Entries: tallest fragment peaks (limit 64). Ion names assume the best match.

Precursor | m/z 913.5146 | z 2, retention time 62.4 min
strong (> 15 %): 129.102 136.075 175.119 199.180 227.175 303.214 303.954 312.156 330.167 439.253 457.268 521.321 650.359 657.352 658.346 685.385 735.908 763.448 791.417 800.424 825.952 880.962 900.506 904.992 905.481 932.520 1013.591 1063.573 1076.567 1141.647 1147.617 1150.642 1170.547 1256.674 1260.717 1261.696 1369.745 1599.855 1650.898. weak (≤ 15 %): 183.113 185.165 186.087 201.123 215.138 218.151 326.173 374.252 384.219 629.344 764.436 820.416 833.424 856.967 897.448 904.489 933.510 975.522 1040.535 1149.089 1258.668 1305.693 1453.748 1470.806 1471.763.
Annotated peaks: 175.119 -> y1, 303.214 -> y2, 374.252 -> y3, 521.321 -> y4, 650.359 -> y5, 763.448 -> y6, 900.506 -> y7, 1013.591 -> y8, 1141.647 -> y9, 1256.674 -> y10, 1369.745 -> y11, 1470.806 -> y12, 735.908 -> y12 2+, 1599.855 -> y13, 800.424 -> y13 2+, 856.967 -> y14 2+, 227.175 -> b2, 457.268 -> b4, 685.385 -> b6, 1063.573 -> b9, 1305.693 -> b11, 791.417 -> y13-H2O 2+, 439.253 -> b4-H2O, 199.180 -> a2, 904.992 -> precursor-NH3 2+, 215.138 -> TI internal, 312.156 -> TID-H2O internal, 330.167 -> TID internal
Best candidate: LLETIDQLHLEFAKR 99%
Modified residues: none
Precursor mass error: +2.7 ppm
Intensity explained: 54%
Cleavages seen: 14 of 14
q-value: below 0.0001
Organism: Mus musculus
Neutral mass: 1825.015 Da
Stretches of unproven order: none

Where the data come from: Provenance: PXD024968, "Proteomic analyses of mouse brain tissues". Sampled organism(s): Mus musculus. Digestion: trypsin. Peptides were fragmented with HCD and the spectra were recorded on Q Exactive HF.